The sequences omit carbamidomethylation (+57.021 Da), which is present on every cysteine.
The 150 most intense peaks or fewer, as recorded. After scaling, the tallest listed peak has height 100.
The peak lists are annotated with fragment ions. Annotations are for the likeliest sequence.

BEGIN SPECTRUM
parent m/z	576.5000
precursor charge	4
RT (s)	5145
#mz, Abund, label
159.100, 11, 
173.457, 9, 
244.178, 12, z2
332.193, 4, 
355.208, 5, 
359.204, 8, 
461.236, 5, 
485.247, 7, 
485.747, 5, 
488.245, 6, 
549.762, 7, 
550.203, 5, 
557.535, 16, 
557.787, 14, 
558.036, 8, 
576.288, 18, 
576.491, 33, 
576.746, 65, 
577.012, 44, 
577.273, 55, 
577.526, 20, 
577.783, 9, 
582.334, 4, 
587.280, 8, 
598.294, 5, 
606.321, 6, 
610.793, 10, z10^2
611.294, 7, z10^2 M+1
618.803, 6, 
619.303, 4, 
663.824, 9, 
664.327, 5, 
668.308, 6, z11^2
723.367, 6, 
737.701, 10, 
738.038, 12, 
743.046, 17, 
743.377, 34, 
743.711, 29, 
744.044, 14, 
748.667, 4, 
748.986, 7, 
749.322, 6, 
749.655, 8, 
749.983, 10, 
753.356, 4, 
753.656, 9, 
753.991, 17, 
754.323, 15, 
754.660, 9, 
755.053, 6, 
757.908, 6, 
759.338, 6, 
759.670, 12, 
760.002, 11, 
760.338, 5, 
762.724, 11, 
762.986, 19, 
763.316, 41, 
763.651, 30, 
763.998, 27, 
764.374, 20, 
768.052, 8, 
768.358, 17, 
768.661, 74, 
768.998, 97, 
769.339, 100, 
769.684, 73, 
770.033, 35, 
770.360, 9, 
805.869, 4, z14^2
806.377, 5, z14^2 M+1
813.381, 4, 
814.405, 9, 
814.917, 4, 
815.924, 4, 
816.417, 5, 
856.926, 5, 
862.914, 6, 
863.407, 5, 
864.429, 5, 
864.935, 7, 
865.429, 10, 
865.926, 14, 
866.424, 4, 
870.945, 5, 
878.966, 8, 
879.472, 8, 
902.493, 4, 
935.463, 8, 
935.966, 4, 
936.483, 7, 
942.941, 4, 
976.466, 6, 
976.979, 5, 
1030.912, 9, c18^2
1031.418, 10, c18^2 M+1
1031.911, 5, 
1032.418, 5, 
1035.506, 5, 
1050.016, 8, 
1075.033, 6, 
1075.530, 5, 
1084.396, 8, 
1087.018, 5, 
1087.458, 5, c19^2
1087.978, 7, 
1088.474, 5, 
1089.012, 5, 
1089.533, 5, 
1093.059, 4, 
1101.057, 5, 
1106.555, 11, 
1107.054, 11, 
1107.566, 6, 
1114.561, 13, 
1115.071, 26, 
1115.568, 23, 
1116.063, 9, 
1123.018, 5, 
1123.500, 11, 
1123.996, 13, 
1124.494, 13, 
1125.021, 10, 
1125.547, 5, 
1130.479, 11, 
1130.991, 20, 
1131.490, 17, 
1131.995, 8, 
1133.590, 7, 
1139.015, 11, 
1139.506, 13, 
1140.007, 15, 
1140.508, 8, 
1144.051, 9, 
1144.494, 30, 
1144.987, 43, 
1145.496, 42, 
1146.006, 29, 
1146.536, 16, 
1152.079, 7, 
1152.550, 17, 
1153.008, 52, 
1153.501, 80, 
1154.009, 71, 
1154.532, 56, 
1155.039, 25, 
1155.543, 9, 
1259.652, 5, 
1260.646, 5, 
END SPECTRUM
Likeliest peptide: DGCSWAAFGDQQETESHHLK
Confidence: very likely
Other contenders: none
Calculated monoisotopic mass: 2301.9709 Da
Mass error: -0.0 ppm
Bond coverage: 5 of 19
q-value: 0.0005
Species: Mus musculus
Residues the ladder does not order: D1-A6, A7-G9, Q11-H18

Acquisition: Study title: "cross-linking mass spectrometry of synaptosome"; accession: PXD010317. Sample source (organism): Mus musculus. Sample conditions: run type: fraction series; strain: C57BL/6; material: hippocampus; extract: synaptosome fraction; treatment: DSSO cross-linking; fraction: SCX fraction 17. Proteins were cut into peptides with trypsin. Fragmentation by ETD; spectra measured on LTQ Orbitrap Elite.